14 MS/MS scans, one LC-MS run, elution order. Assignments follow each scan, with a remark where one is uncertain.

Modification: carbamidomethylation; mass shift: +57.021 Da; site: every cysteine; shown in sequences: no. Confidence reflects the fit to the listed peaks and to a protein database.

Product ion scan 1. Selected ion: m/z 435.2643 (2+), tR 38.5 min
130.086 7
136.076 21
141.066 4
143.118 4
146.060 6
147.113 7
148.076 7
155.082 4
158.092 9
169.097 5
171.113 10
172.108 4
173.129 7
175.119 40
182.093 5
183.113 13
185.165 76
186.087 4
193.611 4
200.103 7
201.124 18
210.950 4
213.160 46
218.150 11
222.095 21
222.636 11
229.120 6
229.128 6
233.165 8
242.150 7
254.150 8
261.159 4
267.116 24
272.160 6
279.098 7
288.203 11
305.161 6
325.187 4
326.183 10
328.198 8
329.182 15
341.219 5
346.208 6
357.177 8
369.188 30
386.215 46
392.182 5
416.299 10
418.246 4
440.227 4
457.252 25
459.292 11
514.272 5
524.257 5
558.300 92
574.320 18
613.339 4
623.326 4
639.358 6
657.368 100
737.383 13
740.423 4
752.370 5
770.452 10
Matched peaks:
* 175.12 = y1
* 386.22 = y4
* 193.61 = y4++
* 457.25 = y5
* 229.13 = y5++
* 558.30 = y6
* 657.37 = y7
* 770.45 = y8
* 213.16 = b2
* 158.09 = y1-NH3
* 369.19 = y4-NH3
* 440.23 = y5-NH3
* 639.36 = y7-H2O
* 185.17 = a2
* 155.08 = internal-PG
* 169.10 = internal-AP
* 173.13 = internal-VT-CO
* 183.11 = internal-VT-H2O
* 201.12 = internal-VT
* 254.15 = internal-VTA-H2O
* 272.16 = internal-VTA
Putative peptide: VLVTAPGGR (0.99)
PTMs: none
Molecular formula: C38H68N12O11
Backbone bonds with an ion: 6 of 8
Probably mixed in: MYDIQAK, charge 2, m/z 434.72; its peaks: y1 147.11, y2 218.15, y3 346.21, y4 459.29, y5 574.32, y6 737.38

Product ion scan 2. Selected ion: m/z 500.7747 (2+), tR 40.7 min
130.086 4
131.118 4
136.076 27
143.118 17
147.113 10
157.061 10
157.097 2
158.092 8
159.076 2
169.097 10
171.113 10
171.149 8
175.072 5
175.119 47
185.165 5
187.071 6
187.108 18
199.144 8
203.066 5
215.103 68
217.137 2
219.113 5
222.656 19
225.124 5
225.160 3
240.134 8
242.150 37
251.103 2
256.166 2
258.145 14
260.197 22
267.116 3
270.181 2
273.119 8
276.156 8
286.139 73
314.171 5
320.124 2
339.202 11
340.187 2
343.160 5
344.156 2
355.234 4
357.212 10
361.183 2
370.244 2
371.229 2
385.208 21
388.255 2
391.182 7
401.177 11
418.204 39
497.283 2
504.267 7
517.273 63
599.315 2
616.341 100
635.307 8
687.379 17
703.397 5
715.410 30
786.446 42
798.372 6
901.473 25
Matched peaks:
* 175.12 = y1
* 361.18 = y3
* 418.20 = y4
* 517.27 = y5
* 616.34 = y6
* 715.41 = y7
* 786.45 = y8
* 901.47 = y9
* 215.10 = b2
* 286.14 = b3
* 385.21 = b4
* 158.09 = y1-NH3
* 273.12 = y2-NH3
* 344.16 = y3-NH3
* 401.18 = y4-NH3
* 599.32 = y6-NH3
* 187.11 = a2
* 258.15 = a3
* 357.21 = a4
* 143.12 = internal-AV-CO
* 157.10 = internal-VG
* 159.08 = internal-DA-CO
* 171.11 = internal-AV
* 171.15 = internal-VV-CO
* 187.07 = internal-DA
* 199.14 = internal-VV
* 256.17 = internal-VVG
* 270.18 = internal-AVV
* 343.16 = internal-VGAD
* 355.23 = internal-VVVG
Putative peptide: VDAVVVGADR (0.99)
PTMs: none
Molecular formula: C42H73N13O15
Backbone bonds with an ion: 8 of 9
Probably mixed in: SDYMLDEK, charge 2, m/z 500.72; its peaks: y1 147.11, b2 203.07, y2 276.16, y3 391.18, y4 504.27, y5 635.31, y6 798.37

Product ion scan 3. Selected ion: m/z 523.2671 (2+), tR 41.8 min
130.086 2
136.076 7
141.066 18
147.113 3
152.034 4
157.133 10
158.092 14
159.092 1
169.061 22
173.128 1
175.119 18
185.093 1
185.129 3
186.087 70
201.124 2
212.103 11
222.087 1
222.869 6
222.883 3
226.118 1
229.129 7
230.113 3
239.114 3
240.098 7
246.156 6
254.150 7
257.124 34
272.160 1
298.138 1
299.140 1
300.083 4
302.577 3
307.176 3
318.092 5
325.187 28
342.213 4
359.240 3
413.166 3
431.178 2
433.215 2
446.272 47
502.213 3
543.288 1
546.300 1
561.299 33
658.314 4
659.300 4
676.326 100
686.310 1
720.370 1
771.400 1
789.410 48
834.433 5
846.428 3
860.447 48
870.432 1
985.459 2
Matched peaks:
* 175.12 = y1
* 446.27 = y4
* 561.30 = y5
* 860.45 = y8
* 186.09 = b2
* 543.29 = y5-H2O
* 169.06 = b2-NH3
* 158.09 = a2
* 254.15 = internal-ALS-H2O
* 272.16 = internal-ALS
Putative peptide: ANVEADALSR (0.55)

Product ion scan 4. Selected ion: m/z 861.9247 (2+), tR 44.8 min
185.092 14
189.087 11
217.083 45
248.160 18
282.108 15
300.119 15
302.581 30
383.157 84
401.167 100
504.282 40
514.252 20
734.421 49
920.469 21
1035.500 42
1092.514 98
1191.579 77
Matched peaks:
* 248.16 = y2
* 920.47 = y9
* 1035.50 = y10
* 1092.51 = y11
* 1191.58 = y12
* 217.08 = b2
* 300.12 = b3-H2O
* 401.17 = b4-H2O
* 514.25 = b5-H2O
* 189.09 = a2
Putative peptide: DTTTIVGDGSTQEAVTK (0.90)
PTMs: none
Molecular formula: C70H119N19O31
Backbone bonds with an ion: 6 of 16

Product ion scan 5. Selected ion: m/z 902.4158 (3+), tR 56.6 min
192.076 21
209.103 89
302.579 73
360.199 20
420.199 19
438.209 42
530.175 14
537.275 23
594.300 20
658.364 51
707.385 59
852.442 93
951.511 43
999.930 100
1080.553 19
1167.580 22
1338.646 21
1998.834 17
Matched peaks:
* 360.20 = y4
* 658.36 = y7
* 852.44 = y9
* 951.51 = y10
* 1080.55 = y11
* 1167.58 = y12
* 1338.65 = y14
* 1998.83 = y20
* 999.93 = y20++
* 209.10 = b2
* 438.21 = b5
* 537.28 = b6
* 594.30 = b7
* 707.39 = b8
* 420.20 = b5-H2O
* 530.18 = internal-PSDDD
Putative peptide: AHGTAVGLPSDDDMGNSEVGHNALGAGR (0.90)
PTMs: none
Molecular formula: C109H173N37O42S
Backbone bonds with an ion: 12 of 27

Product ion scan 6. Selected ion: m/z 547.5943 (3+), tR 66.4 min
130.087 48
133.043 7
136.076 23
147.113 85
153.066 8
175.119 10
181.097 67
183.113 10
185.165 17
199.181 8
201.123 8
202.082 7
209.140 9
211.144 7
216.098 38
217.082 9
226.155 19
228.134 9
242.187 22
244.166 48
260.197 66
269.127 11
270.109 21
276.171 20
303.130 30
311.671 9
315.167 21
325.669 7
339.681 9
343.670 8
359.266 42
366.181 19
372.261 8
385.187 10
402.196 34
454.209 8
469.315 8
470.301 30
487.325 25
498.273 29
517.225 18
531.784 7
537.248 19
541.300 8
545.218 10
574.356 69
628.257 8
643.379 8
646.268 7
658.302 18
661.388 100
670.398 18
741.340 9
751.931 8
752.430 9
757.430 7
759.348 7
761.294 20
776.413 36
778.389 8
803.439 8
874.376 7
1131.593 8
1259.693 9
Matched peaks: no ion series assigned
Putative peptide: unidentified

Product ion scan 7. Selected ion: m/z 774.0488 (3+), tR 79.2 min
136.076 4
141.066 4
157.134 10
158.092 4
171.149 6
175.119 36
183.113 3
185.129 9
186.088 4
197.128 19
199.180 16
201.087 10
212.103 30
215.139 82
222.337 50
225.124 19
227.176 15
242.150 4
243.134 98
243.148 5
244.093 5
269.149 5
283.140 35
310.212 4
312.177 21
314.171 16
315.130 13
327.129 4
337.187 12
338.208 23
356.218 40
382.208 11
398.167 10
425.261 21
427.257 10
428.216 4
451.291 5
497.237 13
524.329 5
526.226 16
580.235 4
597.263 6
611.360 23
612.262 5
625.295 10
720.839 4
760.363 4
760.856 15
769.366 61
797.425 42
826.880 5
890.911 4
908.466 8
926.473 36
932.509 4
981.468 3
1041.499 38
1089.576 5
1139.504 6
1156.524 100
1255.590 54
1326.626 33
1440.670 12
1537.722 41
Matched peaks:
* 175.12 = y1
* 312.18 = y2
* 425.26 = y3
* 524.33 = y4
* 611.36 = y5
* 797.43 = y7
* 926.47 = y8
* 1041.50 = y9
* 1156.52 = y10
* 1255.59 = y11
* 1326.63 = y12
* 1440.67 = y13
* 720.84 = y13++
* 1537.72 = y14
* 769.37 = y14++
* 826.88 = y15++
* 890.91 = y17++
* 243.13 = b2
* 356.22 = b3
* 158.09 = y1-NH3
* 908.47 = y8-H2O
* 1139.50 = y10-NH3
* 760.36 = y14-H2O++
* 760.86 = y14-NH3++
* 225.12 = b2-H2O
* 338.21 = b3-H2O
* 451.29 = b4-H2O
* 215.14 = a2
* 157.13 = internal-LA-CO
* 185.13 = internal-LA
* 186.09 = internal-NA
* 199.18 = internal-LL-CO
* 212.10 = internal-PN
* 227.18 = internal-LL
* 242.15 = internal-LAG
* 244.09 = internal-GAD
* 283.14 = internal-PNA
* 315.13 = internal-AGAD
* 327.13 = internal-DPN
* 382.21 = internal-PNAV
* 398.17 = internal-ADPN
* 497.24 = internal-PNAVD
* 612.26 = internal-PNAVDD
Putative peptide: ELLLAGADPNAVDDEGESVLHR (0.99)
PTMs: none
Molecular formula: C98H158N28O37
Backbone bonds with an ion: 17 of 21

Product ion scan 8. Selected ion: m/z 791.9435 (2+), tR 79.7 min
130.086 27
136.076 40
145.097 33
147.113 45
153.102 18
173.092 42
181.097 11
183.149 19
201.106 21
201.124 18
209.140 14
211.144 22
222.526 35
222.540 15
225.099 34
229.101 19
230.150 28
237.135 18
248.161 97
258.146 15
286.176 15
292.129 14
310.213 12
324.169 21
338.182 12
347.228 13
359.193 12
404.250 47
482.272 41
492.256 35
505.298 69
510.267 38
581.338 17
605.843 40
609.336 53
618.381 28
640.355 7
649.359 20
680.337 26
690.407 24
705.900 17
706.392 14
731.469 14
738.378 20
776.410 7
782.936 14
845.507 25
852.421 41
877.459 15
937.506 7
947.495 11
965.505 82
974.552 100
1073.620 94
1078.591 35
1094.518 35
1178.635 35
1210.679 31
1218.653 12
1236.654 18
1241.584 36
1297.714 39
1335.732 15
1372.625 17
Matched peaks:
* 147.11 = y1
* 248.16 = y2
* 347.23 = y3
* 404.25 = y4
* 505.30 = y5
* 618.38 = y6
* 731.47 = y7
* 845.51 = y8
* 974.55 = y9
* 1073.62 = y10
* 1210.68 = y11
* 605.84 = y11++
* 1297.71 = y12
* 649.36 = y12++
* 705.90 = y13++
* 173.09 = b2
* 286.18 = b3
* 510.27 = b5
* 609.34 = b6
* 738.38 = b7
* 852.42 = b8
* 965.51 = b9
* 1078.59 = b10
* 1236.65 = b12
* 1335.73 = b13
* 130.09 = y1-NH3
* 230.15 = y2-H2O
* 640.36 = y12-H2O++
* 492.26 = b5-H2O
* 947.50 = b9-H2O
* 1218.65 = b12-H2O
* 145.10 = a2
* 482.27 = a5
* 581.34 = a6
* 937.51 = a9
* 782.94 = precursor-H2O++
* 201.12 = internal-LS
* 209.14 = internal-HV-CO
* 225.10 = internal-SH
* 237.14 = internal-HV
* 258.15 = internal-TGV
* 324.17 = internal-SHV
* 338.18 = internal-LSH
* 359.19 = internal-TGVT
Putative peptide: TALSHVENLITGVTK (0.99)
PTMs: none
Molecular formula: C69H119N19O23
Backbone bonds with an ion: 13 of 14

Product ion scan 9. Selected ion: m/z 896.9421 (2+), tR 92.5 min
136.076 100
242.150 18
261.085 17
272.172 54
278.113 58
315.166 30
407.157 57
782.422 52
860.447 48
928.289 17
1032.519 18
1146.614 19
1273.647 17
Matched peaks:
* 860.45 = y7
* 1273.65 = y11
* 278.11 = b2
* 407.16 = b3
* 315.17 = y3-H2O
* 261.09 = b2-NH3
* 136.08 = Y immonium
Putative peptide: YNEIENGILWEVEGK (0.90)
PTMs: none
Molecular formula: C81H121N19O27
Backbone bonds with an ion: 4 of 14

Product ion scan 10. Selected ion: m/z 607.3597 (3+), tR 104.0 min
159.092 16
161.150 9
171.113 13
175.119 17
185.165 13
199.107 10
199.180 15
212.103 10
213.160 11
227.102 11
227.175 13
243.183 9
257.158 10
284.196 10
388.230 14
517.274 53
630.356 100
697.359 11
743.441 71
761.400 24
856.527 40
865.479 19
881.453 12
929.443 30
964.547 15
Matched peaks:
* 175.12 = y1
* 388.23 = y3
* 517.27 = y4
* 630.36 = y5
* 743.44 = y6
* 856.53 = y7
* 213.16 = b2
* 284.20 = b3
* 865.48 = b9
* 964.55 = b10
* 257.16 = y2-NH3
* 185.17 = a2
* 171.11 = internal-VA
* 199.11 = internal-PE-CO
* 199.18 = internal-LL-CO
* 227.10 = internal-PE
* 227.18 = internal-LL
Putative peptide: LVAQLPEGGVLLLENVR (0.99)
PTMs: none
Molecular formula: C82H142N22O24
Backbone bonds with an ion: 9 of 16

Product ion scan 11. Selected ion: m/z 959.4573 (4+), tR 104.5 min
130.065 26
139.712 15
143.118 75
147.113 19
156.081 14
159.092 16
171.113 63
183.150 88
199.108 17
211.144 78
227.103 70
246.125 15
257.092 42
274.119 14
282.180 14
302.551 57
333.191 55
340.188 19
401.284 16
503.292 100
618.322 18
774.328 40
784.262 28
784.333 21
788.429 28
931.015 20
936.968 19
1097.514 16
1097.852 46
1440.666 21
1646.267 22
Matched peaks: no ion series assigned
Putative peptide: no confident match

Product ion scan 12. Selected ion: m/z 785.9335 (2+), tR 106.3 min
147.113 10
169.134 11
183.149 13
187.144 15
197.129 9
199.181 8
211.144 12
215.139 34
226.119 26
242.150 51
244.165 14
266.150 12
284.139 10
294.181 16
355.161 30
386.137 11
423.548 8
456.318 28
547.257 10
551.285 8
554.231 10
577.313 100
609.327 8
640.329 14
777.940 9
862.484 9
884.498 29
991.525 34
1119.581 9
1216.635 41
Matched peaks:
* 147.11 = y1
* 294.18 = y2
* 577.31 = y4
* 862.48 = y7
* 991.53 = y8
* 1119.58 = y9
* 1216.64 = y10
* 242.15 = b3
* 551.29 = y9-H2O++
* 183.15 = internal-IP-CO
* 211.14 = internal-IP
* 226.12 = internal-PQ
* 284.14 = internal-PW
* 355.16 = internal-PQE
* 640.33 = internal-PQETAL
Putative peptide: AGLIPQETALPWFK (0.99)
PTMs: none
Molecular formula: C76H115N17O19
Backbone bonds with an ion: 8 of 13

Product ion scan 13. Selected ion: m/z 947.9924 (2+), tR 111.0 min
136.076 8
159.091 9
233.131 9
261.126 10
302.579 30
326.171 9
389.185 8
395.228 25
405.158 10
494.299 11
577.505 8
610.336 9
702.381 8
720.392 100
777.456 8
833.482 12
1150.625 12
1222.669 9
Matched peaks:
* 395.23 = y3
* 494.30 = y4
* 720.39 = y6
* 833.48 = y7
* 1150.63 = y10
* 405.16 = b3
* 702.38 = y6-H2O
* 610.34 = b6-CH4SO
* 233.13 = internal-M(ox)L-CO
* 261.13 = internal-M(ox)L
* 326.17 = internal-PEV
* 389.19 = internal-AM(ox)LG
* 159.09 = W immonium
Putative peptide: WAM(ox)LGVAGM(ox)LLPEVFTK (0.90)
PTMs: oxidation on M3 and oxidation on M9
Molecular formula: C88H139N19O23S2
Backbone bonds with an ion: 6 of 16

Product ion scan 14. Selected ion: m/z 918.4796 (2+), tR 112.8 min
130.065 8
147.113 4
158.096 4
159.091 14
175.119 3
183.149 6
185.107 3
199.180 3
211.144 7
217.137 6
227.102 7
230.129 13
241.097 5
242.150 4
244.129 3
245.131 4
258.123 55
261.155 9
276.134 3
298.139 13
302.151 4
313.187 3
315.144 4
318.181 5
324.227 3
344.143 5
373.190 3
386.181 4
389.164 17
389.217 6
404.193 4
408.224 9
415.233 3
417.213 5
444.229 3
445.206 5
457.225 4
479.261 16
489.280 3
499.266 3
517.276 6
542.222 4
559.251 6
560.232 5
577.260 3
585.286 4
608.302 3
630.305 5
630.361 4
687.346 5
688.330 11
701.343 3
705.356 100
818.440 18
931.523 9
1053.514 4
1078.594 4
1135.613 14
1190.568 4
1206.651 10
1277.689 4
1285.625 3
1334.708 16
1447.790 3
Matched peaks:
* 147.11 = y1
* 261.16 = y2
* 408.22 = y3
* 479.26 = y4
* 608.30 = y5
* 705.36 = y6
* 818.44 = y7
* 931.52 = y8
* 1078.59 = y9
* 1135.61 = y10
* 1206.65 = y11
* 1277.69 = y12
* 1334.71 = y13
* 1447.79 = y14
* 258.12 = b2
* 389.16 = b3
* 630.31 = b6
* 701.34 = b7
* 244.13 = y2-NH3
* 687.35 = y6-H2O
* 688.33 = y6-NH3
* 230.13 = a2
* 183.15 = internal-IP-CO
* 211.14 = internal-IP
* 217.14 = internal-ML-CO
* 227.10 = internal-PE
* 242.15 = internal-LGA
* 245.13 = internal-ML
* 276.13 = internal-AGF
* 298.14 = internal-PEA
* 302.15 = internal-MLG
* 313.19 = internal-LGAA
* 318.18 = internal-GFI
* 324.23 = internal-IIP
* 373.19 = internal-AMLG
* 389.22 = internal-AGFI
* 445.21 = internal-PEAF
* 559.25 = internal-PEAFN
* 159.09 = W immonium
Putative peptide: WAMLGAAGFIIPEAFNK (0.99)
PTMs: none
Molecular formula: C88H130N20O21S
Backbone bonds with an ion: 15 of 16

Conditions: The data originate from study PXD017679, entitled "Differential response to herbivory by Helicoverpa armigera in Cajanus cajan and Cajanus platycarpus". The sample material stems from Cajanus cajan. The proteins had been digested by trypsin. Instrument used: Q Exactive HF.